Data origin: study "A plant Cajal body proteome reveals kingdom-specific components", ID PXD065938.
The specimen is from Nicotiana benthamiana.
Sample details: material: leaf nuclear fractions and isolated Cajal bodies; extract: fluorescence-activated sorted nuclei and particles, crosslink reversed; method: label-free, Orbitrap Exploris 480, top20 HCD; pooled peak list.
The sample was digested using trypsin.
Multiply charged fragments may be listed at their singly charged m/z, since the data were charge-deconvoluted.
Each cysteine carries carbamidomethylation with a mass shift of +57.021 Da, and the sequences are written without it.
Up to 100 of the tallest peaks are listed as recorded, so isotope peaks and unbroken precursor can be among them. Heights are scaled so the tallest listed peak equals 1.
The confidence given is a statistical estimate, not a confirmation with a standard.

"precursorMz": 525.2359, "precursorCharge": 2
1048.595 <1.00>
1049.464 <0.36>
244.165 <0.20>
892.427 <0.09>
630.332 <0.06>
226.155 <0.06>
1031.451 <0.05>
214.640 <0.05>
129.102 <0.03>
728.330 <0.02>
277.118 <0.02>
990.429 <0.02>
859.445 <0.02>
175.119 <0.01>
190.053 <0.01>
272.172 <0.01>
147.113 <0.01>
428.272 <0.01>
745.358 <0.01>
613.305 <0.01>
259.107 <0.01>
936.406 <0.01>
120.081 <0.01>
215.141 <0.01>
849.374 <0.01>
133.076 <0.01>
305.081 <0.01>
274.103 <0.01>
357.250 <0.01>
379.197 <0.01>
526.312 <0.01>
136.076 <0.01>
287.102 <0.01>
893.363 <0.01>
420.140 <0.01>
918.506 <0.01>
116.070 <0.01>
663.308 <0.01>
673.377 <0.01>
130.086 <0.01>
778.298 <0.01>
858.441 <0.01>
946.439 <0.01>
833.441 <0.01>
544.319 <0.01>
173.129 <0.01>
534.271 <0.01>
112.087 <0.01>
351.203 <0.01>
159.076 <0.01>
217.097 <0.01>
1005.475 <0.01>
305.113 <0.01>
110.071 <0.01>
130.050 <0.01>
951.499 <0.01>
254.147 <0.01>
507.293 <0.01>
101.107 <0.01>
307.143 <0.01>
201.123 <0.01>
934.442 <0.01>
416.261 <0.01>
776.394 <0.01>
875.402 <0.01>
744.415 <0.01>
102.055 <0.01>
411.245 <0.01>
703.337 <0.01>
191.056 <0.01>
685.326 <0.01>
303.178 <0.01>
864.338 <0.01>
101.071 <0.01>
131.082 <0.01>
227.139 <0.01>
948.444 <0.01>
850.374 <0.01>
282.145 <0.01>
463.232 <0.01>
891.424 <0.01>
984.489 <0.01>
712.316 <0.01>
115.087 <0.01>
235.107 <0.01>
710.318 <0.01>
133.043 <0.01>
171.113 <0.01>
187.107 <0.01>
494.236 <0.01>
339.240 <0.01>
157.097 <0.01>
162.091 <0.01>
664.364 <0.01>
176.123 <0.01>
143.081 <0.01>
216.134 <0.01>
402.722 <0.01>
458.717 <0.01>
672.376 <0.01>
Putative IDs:
- [Acetyl]-DFDSDRPR 0.40
- anything else 0.60
Fragment ions: 112.087 (Imm-R-NH3), 120.081 (Imm-F), 130.050 (a1), 175.119 (y1), 176.123 (y1 13C), 272.172 (y2), 277.118 (a2), 287.102 (b2-H2O), 305.113 (b2), 411.245 (y3-NH3), 420.140 (b3), 428.272 (y3), 613.305 (y5-NH3), 630.332 (y5), 728.330 (y6-NH3), 745.358 (y6), 778.298 (b6), 875.402 (y7-NH3), 892.427 (y7), 1049.464 (precursor)